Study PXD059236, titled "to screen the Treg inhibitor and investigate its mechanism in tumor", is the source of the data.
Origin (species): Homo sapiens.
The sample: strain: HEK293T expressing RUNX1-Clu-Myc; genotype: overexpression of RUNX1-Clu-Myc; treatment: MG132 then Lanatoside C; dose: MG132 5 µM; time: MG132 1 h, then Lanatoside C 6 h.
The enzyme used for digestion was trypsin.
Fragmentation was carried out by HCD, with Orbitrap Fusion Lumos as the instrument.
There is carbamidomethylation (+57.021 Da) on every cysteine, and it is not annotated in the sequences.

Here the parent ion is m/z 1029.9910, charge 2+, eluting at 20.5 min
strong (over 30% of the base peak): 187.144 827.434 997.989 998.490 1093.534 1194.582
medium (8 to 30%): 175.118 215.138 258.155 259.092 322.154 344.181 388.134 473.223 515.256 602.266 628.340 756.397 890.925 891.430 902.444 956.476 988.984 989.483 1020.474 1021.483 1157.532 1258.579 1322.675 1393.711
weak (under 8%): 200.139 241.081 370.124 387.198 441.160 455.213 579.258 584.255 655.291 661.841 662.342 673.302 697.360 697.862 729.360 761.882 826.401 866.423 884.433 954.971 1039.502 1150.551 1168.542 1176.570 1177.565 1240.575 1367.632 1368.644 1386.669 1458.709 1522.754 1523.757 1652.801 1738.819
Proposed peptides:
* TLEEEAKTHEAQIQEM(+15.99)R | almost certain
PTMs: oxidation on M16
Elemental formula: C84H139N25O33S
Mass error: -0.6 ppm
Matched intensity: 86%
Backbone bonds with an ion: 13 of 16
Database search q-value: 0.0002
Protein: Myosin-9 (MYH9, P35579)
Protein positions: 1175-1191
Protein's organism: Homo sapiens
Stretches of unproven order: T1-L2, A11-Q12, Q14-E15
Fragment assignments:
mz,ion
998.490,prec-CH4SO++ isotope
997.989,prec-CH4SO++
1194.582,y(10)-CH4SO+
1093.534,y(9)-CH4SO+
187.144,a(2)+
827.434,y(7)-CH4SO+
956.476,y(8)-CH4SO+
1322.675,y(11)-CH4SO+
891.430,y(7)+
215.138,b(2)+
1258.579,y(10)+
258.155,y(2)-CH4SO+
1021.483,prec-NH3++
344.181,b(3)+
1393.711,y(12)-CH4SO+
902.444,b(8)+
1157.532,y(9)+
1020.474,y(8)+
388.134,int. EEE
473.223,b(4)+
175.118,y(1)+
756.397,y(6)-CH4SO+
515.256,y(4)-CH4SO+
322.154,y(2)+
602.266,b(5)+
628.340,y(5)-CH4SO+
1168.542,b(10)+
673.302,b(6)+
1523.757,y(13)-CH4SO+ isotope
1522.754,y(13)-CH4SO+
697.862,y(12)-CH4SO++ isotope
884.433,b(8)-H2O+
584.255,b(5)-H2O+
370.124,int. EEE-H2O
697.360,y(12)-CH4SO++
655.291,b(6)-H2O+
1386.669,y(11)+
455.213,b(4)-H2O+
387.198,y(3)-CH4SO+
1368.644,b(12)+ isotope
1039.502,b(9)+
1367.632,b(12)+
729.360,y(12)++
1240.575,y(10)-H2O+
579.258,y(4)+